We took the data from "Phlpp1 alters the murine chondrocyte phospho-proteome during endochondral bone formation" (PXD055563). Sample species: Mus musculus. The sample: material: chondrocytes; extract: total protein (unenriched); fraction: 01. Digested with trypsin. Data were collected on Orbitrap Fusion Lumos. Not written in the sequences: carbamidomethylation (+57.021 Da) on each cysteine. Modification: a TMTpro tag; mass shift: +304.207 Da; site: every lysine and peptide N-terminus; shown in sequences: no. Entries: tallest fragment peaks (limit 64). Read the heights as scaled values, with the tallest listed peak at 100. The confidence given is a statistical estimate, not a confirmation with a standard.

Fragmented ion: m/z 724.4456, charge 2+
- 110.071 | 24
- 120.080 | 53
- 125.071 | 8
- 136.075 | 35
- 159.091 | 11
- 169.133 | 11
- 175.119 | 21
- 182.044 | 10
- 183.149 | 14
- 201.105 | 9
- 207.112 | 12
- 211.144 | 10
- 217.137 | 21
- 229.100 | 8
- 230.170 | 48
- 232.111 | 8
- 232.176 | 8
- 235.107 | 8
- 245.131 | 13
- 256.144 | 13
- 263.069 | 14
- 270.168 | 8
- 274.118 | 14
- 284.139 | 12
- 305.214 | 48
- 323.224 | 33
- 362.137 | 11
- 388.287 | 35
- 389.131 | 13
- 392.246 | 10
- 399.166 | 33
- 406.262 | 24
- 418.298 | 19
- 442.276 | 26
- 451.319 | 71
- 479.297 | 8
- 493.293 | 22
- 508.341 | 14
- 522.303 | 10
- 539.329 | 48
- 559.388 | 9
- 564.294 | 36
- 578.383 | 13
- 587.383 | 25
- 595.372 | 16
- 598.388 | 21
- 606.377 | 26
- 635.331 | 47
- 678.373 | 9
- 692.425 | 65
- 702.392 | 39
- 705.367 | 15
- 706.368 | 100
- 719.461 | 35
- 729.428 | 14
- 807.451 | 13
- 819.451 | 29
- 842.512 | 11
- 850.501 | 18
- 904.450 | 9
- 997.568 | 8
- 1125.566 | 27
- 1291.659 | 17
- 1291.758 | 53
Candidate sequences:
#1 TSILMFK [99%]
Modifications: only the fixed ones; Molecular formula: C55[13C]14H116N10[15N]4O16S; Calculated monoisotopic mass: 1446.8766 Da; Mass error: +0.1 ppm; Backbone bonds with an ion: 6 of 6; Organism: Mus musculus
Fragment assignments: 451.32 is y1+ | 598.39 is y2+ | 729.43 is y3+ | 842.51 is y4+ | 406.26 is b1+ | 493.29 is b2+ | 606.38 is b3+ | 719.46 is b4+ | 850.50 is b5+ | 997.57 is b6+ | 578.38 is a3+ | 120.08 is immonium F | 305.21 is intact tag